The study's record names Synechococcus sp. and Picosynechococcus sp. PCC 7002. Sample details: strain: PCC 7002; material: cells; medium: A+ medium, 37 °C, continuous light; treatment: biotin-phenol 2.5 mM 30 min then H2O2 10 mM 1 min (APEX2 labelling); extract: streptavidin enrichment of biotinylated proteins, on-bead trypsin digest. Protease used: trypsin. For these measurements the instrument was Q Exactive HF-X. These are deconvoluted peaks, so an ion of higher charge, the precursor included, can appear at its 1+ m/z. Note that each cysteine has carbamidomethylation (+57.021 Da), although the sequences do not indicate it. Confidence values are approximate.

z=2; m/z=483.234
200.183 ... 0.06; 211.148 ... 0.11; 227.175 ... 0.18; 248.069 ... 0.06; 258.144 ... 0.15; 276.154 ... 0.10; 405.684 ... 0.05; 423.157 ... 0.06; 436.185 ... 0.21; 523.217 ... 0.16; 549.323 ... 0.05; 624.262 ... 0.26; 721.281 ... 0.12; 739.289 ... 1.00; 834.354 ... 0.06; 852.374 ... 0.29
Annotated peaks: 276.154 -> y2 | 436.185 -> y3 | 523.217 -> y4 | 624.262 -> y5 | 739.289 -> y6 | 852.374 -> y7 | 227.175 -> b2 | 258.144 -> y2-H2O | 721.281 -> y6-H2O | 248.069 -> SC internal
ID: LLDTSCEK
Conf.: 99%
Modifications: only the fixed ones; Calculated mass: 964.4535 Da; Explained intensity: 86%; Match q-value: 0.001